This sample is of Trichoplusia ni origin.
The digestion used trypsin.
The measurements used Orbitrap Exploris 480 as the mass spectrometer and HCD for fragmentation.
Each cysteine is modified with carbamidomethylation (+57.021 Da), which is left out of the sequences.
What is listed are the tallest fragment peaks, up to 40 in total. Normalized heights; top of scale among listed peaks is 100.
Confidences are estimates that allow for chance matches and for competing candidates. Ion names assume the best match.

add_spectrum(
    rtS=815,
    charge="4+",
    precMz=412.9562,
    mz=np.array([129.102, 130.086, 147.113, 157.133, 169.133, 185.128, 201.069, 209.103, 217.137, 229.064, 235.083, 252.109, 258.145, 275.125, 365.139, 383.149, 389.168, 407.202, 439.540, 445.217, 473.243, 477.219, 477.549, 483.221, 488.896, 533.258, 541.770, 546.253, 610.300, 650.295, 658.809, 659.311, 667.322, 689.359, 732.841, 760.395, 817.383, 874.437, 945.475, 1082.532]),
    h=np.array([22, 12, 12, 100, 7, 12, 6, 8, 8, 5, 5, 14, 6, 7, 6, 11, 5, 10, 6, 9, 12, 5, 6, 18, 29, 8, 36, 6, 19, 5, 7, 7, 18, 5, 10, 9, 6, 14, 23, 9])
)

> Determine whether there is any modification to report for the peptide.
None.

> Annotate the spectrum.
y1 = 147.113, y5 = 689.359, y6 = 760.395, y7 = 874.437, y8 = 945.475, y8^2+ = 473.243, y9 = 1082.532, y9^2+ = 541.770, y10^2+ = 610.300, y10^3+ = 407.202, y11^2+ = 667.322, y12^2+ = 732.841, y12^3+ = 488.896, b2 = 185.128, y1-H2O = 129.102, y1-NH3 = 130.086, y2-NH3 = 258.145, y9-NH3^2+ = 533.258, y11-NH3^2+ = 658.809, a2 = 157.133, internal-HA = 209.103, internal-NH = 252.109, internal-HH = 275.125, internal-MNH = 383.149, internal-NHH = 389.168, y11-NH3^2+ iso1 = 659.311

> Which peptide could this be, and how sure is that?
AIMNHHANAEREQK [0.99]

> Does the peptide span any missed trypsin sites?
1, located after R11.

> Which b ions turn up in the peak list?
b2.

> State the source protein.
ATP-dependent helicase brm (LOC113492515, A0A7E5VBY5), residues 631 to 644.